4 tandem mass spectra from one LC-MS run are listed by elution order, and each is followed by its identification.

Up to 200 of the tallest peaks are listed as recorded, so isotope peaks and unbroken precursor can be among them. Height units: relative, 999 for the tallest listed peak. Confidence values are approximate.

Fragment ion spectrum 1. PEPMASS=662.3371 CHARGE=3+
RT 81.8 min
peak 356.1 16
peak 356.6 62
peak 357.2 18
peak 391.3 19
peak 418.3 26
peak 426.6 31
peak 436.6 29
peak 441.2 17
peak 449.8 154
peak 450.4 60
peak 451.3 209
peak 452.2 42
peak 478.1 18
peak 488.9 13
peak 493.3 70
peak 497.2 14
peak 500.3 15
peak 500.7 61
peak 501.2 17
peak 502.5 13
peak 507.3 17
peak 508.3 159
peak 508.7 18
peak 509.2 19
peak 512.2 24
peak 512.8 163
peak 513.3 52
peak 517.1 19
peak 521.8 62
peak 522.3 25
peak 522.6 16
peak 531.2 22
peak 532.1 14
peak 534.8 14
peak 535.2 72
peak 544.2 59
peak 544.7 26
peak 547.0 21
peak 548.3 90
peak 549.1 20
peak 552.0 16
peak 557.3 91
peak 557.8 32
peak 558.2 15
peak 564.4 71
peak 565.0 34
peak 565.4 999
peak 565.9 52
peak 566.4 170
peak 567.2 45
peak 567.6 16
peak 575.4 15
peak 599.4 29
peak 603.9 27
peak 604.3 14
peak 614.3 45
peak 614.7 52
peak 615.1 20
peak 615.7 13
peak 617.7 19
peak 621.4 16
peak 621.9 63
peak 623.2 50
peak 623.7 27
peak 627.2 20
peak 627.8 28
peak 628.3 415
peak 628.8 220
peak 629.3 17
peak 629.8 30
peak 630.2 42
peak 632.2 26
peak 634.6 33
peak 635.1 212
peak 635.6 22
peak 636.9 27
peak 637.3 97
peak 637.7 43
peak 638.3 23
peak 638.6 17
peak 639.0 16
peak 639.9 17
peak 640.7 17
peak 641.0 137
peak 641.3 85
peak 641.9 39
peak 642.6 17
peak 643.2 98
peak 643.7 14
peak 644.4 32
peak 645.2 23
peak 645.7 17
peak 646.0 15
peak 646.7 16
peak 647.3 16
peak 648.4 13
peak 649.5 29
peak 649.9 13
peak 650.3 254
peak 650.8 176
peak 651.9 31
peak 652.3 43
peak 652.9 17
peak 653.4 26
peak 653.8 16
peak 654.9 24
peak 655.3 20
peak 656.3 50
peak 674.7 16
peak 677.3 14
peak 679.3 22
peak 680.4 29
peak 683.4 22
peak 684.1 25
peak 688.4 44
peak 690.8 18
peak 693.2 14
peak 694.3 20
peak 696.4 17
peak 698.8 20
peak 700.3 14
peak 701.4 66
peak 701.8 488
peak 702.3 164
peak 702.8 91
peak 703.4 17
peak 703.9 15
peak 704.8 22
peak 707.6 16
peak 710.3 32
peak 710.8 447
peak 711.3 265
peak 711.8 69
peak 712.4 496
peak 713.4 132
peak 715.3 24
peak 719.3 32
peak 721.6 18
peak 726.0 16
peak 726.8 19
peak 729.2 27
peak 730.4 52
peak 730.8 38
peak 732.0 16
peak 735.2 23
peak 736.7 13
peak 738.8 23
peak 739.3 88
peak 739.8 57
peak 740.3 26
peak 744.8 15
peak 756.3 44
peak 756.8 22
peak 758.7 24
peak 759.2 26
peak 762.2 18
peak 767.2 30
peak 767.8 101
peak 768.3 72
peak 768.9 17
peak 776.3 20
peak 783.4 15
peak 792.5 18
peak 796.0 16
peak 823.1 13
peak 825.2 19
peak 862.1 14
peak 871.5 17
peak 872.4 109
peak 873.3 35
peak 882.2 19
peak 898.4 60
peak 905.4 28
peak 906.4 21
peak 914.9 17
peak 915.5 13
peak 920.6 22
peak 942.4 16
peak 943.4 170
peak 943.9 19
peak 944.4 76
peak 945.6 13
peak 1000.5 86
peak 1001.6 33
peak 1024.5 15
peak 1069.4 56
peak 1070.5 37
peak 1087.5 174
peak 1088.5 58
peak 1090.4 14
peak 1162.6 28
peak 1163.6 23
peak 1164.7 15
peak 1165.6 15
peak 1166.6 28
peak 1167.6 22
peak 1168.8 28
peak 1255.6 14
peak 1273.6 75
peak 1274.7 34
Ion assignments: 565.4 [y3] | 712.4 [y4 or b3] | 701.8 [b9-H2O^2] | 710.8 [b9^2] | 628.3 [b8-H2O^2 or y9-H2O^2] | 451.3 [y1] | 1087.5 [b7] | 943.4 [b5] | 512.8 [y7-H2O^2] | 508.3 [y2] | 449.8 [y5^2] | 872.4 [b4] | 767.8 [b11^2 or y11^2] | 637.3 [y9^2 or b8^2] | 557.3 [y8^2] | 548.3 [y3-NH3 or y8-H2O^2] | 739.3 [b10^2] | 1000.5 [b6] | 898.4 [y5] | 1088.5 [b7+i] | 873.3 [b4+i] | 1001.6 [b6+i] | 599.4 [b2]
Best match: (tmtpro)-FM(ox)LC(cam)AGSWM(ox)GGK(tmtpro)
Chance of being right: 99%
Other contenders: none

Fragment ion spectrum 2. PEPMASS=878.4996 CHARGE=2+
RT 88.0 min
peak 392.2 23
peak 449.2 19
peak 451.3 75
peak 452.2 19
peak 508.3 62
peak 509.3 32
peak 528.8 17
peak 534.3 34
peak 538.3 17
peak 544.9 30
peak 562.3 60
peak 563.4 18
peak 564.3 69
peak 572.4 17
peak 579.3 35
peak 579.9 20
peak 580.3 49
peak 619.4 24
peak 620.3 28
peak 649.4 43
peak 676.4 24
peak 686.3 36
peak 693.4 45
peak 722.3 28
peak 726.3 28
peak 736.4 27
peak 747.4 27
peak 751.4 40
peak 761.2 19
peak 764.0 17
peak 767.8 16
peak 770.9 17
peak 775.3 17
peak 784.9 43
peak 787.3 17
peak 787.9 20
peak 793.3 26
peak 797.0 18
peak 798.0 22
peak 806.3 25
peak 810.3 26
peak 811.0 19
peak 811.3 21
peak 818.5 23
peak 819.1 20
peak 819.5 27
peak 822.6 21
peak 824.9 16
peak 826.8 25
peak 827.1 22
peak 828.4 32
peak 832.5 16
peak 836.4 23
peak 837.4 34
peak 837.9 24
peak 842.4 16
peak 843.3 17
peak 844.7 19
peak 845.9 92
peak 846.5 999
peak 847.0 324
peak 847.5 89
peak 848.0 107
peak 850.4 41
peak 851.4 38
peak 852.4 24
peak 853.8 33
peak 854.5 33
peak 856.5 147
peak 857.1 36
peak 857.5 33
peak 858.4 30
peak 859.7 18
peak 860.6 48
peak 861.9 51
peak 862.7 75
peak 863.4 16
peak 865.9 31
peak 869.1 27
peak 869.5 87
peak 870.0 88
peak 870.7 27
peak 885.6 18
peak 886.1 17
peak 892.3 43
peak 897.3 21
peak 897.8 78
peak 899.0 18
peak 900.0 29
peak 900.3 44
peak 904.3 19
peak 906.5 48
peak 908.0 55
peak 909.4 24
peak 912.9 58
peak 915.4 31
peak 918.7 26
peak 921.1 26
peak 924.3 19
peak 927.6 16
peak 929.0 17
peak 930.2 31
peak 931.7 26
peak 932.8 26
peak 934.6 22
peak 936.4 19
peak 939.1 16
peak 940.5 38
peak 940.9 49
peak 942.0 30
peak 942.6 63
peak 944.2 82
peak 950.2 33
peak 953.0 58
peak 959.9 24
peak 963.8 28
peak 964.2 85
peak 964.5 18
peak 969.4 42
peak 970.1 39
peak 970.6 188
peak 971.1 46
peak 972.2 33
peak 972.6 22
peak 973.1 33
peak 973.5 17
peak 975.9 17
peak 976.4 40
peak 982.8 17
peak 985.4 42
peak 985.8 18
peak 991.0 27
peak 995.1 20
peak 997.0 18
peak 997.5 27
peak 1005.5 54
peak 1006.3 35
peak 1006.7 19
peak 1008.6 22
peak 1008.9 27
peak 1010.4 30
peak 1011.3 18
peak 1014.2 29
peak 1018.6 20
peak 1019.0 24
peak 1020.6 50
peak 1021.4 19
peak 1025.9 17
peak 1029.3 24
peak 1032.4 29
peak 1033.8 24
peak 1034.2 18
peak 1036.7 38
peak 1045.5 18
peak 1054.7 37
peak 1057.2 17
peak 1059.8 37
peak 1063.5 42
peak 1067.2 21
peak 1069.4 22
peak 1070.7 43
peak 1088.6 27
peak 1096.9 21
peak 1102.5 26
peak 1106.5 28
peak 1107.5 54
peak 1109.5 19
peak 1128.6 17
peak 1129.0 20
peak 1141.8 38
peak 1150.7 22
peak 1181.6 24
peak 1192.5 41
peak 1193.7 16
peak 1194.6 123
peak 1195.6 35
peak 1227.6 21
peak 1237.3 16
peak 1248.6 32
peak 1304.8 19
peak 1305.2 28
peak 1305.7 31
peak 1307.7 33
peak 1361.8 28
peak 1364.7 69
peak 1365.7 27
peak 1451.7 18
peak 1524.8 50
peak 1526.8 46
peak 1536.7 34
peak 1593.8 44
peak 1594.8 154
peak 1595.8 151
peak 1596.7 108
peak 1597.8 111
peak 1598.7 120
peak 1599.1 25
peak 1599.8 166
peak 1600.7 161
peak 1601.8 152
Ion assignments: 1194.6 [y12] | 869.5 [parent-H2O^2] | 1364.7 [y14] | 508.3 [y4] | 1107.5 [y11] | 1005.5 [b8] | 1020.6 [y10] | 1524.8 [b13] | 906.5 [b7] | 649.4 [b4] | 850.4 [y8] | 751.4 [y7] | 579.3 [y5] | 1195.6 [y12+i] | 1307.7 [y13] | 1361.8 [b12] | 1106.5 [b9] | 1088.6 [b9-H2O] | 736.4 [b5] | 1365.7 [y14+i] | 392.2 [b1]
Best match: (tmtpro)-SGLSSGLVTAALYGR
Chance of being right: 90%
Other contenders: none

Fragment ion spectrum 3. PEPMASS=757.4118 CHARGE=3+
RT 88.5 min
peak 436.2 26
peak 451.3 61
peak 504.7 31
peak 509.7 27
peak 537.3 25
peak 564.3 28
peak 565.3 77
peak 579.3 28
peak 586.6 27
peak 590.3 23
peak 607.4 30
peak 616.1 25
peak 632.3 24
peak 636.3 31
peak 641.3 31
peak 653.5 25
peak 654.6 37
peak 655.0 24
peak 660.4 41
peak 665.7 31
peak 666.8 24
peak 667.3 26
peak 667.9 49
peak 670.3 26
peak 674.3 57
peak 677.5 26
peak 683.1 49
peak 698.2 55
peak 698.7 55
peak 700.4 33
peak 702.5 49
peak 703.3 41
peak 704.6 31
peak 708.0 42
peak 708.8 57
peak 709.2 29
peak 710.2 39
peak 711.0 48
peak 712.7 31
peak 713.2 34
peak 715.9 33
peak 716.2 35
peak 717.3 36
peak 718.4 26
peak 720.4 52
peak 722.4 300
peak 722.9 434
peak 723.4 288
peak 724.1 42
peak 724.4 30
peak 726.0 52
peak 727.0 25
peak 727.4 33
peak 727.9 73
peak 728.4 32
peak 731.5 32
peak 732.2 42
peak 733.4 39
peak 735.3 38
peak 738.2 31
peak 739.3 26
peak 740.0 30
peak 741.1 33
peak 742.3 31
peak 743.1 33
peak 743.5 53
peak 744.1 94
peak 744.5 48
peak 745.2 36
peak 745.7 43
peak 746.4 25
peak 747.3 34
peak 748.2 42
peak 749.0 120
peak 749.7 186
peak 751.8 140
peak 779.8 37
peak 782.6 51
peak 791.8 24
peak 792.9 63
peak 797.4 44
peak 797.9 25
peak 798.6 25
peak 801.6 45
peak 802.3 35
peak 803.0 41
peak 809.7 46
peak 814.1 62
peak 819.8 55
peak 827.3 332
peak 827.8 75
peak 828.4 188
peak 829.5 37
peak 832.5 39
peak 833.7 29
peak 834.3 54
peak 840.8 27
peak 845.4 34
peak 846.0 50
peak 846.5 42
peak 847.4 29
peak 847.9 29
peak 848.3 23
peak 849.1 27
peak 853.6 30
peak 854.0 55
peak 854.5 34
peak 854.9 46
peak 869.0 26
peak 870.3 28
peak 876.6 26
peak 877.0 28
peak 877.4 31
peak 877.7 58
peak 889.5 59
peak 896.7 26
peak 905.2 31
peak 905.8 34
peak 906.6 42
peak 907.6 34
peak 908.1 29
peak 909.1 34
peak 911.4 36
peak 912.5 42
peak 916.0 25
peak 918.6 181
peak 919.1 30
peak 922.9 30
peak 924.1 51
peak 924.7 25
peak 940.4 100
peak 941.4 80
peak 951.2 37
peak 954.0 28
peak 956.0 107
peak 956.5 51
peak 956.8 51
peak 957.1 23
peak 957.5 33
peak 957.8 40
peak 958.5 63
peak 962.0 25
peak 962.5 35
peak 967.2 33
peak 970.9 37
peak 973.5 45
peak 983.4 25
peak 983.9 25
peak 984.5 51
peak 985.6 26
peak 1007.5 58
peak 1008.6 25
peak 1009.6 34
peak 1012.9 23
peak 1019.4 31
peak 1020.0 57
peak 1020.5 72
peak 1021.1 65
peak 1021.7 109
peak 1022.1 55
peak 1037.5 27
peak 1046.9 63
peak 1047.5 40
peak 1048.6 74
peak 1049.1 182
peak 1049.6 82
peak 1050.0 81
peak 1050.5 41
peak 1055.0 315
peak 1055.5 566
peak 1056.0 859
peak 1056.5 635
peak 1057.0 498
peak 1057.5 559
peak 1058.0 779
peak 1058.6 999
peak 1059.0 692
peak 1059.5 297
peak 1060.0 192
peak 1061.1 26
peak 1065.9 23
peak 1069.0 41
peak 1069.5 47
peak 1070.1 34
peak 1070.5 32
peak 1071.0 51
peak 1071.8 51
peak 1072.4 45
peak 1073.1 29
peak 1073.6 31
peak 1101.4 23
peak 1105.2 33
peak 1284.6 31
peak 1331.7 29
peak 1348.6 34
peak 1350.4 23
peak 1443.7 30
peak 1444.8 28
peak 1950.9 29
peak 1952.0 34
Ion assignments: 722.9 [y9^2] | 827.3 [b4] | 751.8 [parent-H2O^3] | 940.4 [b5] | 565.3 [b2] | 720.4 [y3] | 906.6 [y5] | 1443.7 [y9] | 607.4 [y2] | 1444.8 [y9+i] | 436.2 [b1]
Best match: (tmtpro)-MEFDIC(cam)YTSVLK(tmtpro)R
Chance of being right: 90%
Other contenders: none

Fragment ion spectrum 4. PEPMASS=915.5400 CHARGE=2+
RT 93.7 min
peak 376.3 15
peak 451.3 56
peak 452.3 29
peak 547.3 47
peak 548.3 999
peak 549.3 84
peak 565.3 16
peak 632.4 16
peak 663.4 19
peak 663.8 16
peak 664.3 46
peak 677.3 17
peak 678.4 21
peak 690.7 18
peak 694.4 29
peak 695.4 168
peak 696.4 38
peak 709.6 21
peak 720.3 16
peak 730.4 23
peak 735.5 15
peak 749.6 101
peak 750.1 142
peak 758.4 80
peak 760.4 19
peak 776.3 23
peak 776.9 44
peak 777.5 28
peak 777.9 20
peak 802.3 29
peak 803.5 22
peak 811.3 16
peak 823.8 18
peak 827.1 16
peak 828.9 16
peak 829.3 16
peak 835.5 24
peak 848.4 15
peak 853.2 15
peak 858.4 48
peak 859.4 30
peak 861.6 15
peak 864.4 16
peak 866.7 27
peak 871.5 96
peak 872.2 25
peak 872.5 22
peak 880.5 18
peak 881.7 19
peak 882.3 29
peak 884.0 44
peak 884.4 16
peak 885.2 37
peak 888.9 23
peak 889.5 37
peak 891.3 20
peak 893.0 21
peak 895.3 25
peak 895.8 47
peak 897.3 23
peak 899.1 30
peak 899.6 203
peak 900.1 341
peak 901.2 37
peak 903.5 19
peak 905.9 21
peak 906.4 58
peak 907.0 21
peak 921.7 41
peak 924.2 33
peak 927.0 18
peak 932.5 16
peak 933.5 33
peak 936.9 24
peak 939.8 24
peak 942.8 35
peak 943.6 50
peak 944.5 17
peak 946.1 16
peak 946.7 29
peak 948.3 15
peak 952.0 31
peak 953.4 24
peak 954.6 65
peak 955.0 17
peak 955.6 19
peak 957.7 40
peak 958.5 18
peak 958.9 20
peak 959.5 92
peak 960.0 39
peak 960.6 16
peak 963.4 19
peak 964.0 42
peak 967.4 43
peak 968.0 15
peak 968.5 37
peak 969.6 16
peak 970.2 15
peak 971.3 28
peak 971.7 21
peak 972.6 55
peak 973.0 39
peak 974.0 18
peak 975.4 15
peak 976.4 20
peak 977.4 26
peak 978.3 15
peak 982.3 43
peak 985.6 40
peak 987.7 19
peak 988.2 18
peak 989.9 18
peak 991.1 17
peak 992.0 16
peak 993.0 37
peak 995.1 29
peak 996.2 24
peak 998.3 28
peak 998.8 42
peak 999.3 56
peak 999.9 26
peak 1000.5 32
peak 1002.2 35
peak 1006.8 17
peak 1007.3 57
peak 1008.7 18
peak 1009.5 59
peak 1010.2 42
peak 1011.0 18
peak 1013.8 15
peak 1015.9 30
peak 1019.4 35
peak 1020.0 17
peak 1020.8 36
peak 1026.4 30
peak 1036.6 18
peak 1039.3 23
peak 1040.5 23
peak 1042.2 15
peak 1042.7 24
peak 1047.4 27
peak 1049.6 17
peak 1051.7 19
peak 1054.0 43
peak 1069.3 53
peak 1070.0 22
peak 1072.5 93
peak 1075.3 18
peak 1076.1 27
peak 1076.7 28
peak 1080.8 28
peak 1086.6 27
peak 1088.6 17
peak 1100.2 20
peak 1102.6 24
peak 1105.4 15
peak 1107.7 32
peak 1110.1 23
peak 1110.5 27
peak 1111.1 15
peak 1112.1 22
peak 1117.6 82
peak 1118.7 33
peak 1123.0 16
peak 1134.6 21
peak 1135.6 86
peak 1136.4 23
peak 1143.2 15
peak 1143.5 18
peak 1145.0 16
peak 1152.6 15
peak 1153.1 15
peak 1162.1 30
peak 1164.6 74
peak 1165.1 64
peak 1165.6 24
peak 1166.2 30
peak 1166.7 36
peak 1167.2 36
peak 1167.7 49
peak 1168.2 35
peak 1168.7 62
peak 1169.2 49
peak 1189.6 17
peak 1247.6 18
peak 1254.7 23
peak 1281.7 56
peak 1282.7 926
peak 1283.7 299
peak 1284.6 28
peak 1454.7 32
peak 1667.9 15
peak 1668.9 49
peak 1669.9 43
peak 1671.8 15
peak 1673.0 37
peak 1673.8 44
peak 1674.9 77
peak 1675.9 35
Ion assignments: 548.3 [y2 or b3] | 1282.7 [y8] | 1283.7 [y8+i] | 695.4 [y3] | 871.5 [b6] | 1072.5 [y6] | 959.5 [y5] | 1135.6 [b8] | 1117.6 [b8-H2O] | 758.4 [b5] | 954.6 [b7-H2O] | 1168.7 [y7-NH3] | 451.3 [y1] | 972.6 [b7] | 1167.7 [y7-H2O] | 858.4 [y4] | 696.4 [y3+i] | 1118.7 [b8-H2O+i] | 1454.7 [y10] | 859.4 [y4+i] | 1136.4 [b8+i] | 678.4 [y3-NH3]
Best match: (tmtpro)-AGDPILTYFPK(tmtpro)
Chance of being right: 99%
Other contenders: none

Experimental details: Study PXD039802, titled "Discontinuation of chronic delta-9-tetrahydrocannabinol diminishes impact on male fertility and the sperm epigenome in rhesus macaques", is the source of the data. Material from Macaca mulatta was analysed. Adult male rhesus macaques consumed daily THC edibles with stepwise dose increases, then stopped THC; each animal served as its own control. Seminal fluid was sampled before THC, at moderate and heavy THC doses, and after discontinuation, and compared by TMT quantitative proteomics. The sample: run type: fraction series; material: seminal fluid; mixed conditions: pre-THC, moderate THC, heavy THC and post-discontinuation samples plus pooled reference. The digestion used trypsin. Instrument used: Orbitrap Fusion. MS2 resolution: low (0.5 m/z tolerance).